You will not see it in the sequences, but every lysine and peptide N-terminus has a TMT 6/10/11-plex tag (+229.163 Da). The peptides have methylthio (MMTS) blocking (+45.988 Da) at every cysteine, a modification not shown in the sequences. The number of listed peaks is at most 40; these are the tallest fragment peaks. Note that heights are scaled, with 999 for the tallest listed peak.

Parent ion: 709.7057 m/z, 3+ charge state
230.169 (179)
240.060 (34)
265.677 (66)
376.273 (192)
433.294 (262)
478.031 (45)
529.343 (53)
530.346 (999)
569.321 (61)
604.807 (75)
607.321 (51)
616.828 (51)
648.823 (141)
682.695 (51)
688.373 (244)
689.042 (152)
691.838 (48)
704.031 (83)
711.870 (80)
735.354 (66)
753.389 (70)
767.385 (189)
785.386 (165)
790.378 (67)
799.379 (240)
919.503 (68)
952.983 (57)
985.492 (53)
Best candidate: ERAM[+15.9949]STTSVSSSQPGK [0.90]
Modified residues: oxidation on M4; Calculated mass: 2126.1043 Da; Mass error: -4.3 ppm; Share of listed intensity explained: 69%; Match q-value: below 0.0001; Protein match: Drebrin-like protein (Dbnl, Q9JHL4); Residues: 273-288; Species: Rattus norvegicus
Fragment annotation:
530.346,y3
433.294,y2
688.373,parent-CH4SO+++
799.379,b13++
376.273,y1
230.169,cleaved tag
704.031,parent-NH3+++
604.807,b9++
919.503,y7
790.378,b13-H2O++
265.677,y3++
735.354,b12++
569.321,b3-NH3
691.838,b11++

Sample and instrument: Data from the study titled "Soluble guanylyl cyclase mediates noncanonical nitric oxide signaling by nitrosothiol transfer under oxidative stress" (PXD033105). The study's record names Mus musculus and Rattus norvegicus. Peptides were produced with trypsin as the protease. Acquisition was done on Q Exactive HF.